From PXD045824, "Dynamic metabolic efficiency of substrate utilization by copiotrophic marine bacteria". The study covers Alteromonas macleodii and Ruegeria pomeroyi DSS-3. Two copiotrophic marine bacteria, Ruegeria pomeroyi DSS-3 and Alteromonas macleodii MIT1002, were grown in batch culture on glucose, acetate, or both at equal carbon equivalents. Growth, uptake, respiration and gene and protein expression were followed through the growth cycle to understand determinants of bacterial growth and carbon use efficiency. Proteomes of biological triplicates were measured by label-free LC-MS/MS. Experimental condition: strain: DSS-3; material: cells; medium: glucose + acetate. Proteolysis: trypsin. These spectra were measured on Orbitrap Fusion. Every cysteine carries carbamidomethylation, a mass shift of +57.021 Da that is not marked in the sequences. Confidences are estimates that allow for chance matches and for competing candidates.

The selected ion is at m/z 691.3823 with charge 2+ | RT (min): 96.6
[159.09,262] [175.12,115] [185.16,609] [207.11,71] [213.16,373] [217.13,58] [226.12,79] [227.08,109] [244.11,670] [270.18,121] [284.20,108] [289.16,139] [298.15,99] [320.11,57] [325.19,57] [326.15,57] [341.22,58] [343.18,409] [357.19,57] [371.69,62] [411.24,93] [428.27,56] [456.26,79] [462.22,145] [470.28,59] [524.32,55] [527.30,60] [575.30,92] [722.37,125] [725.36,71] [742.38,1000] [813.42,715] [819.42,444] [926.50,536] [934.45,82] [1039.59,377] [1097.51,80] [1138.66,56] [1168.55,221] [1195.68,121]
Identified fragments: 742.38 y6, 813.42 y7, 244.11 b2, 926.50 y8, 343.18 b3, 1039.59 y9, 159.09 imm(W), 289.16 y2, 270.18 int GVL, 1195.68 y11, 175.12 y1, 456.26 b4, 226.12 int PQ, 725.36 y6-NH3, 371.69 y6²⁺, 325.19 int PQV, 1138.66 y10
Shortlist: {"WGVLLAPQVENR": 0.99}
Mods: none | Formula: C63H100N18O17 | Calculated mass: 1380.7514 Da | Precursor error: -1.0 ppm | Matched intensity: 61% | Bond coverage: 8 of 11 | From protein: Benzoyl-CoA oxygenase, B subunit (boxB, Q5LM63) | Protein positions: 79-90 | Neutral mass: 1380.750 Da | Residues the ladder does not order: P7-E10
Likely also present: VIAYDPFLGEEK [z=2] - 213.16 b2, 284.20 b3, 462.22 y4, 575.30 y5, 722.37 y6, 819.42 y7, 934.45 y8, 1097.51 y9, 1168.55 y10